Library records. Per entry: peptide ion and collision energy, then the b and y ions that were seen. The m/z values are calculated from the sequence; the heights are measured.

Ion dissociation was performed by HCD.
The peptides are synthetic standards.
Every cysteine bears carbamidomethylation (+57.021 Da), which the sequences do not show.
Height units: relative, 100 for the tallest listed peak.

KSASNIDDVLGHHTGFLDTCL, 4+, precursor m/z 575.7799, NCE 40
132.102 [100] y1
216.134 [6] b2
287.171 [11] b3
292.133 [22] y2
374.203 [6] b4
488.246 [31] b5
601.330 [15] b6
687.842 [6] b13++
716.357 [13] b7
766.876 [9] b15++
831.384 [32] b8
840.410 [6] b16++
930.453 [18] b9
1237.617 [4] b12

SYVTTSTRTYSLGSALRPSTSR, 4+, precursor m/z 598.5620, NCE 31
175.119 [6] y1
251.103 [23] b2
350.171 [4] b3
487.773 [1] y9++
499.251 [1] b9++
516.283 [4] y10++
547.283 [3] y5
551.301 [5] y15+++
572.825 [1] y11++
584.983 [2] y16+++
613.994 [9] y17+++
616.341 [3] y12++
647.676 [21] y18+++
648.006 [19] b18+++
681.359 [90] y19+++
697.873 [3] y13++
714.382 [100] y20+++
748.397 [2] y14++

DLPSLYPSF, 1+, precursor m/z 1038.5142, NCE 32
166.086 [3] y1
229.118 [17] b2
253.118 [24] y2
326.171 [12] b3
350.171 [100] y3
413.203 [36] b4
513.234 [44] y4
526.287 [18] b5
626.318 [4] y5
689.350 [10] b6
810.403 [4] y7

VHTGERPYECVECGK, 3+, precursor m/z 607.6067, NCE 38
147.113 [32] y1
204.134 [52] y2
237.135 [100] b2
338.182 [7] b3
364.165 [73] y3
493.208 [24] y4
524.246 [2] b5
535.257 [2] b9++
571.236 [4] y9++
592.276 [12] y5
615.272 [8] b10++
649.287 [8] y10++
713.808 [1] y11++
742.319 [25] y12++
752.307 [10] y6
792.843 [52] y13++
861.372 [4] y14++
881.349 [3] y7
1044.412 [3] y8
1141.465 [9] y9
1229.537 [2] b10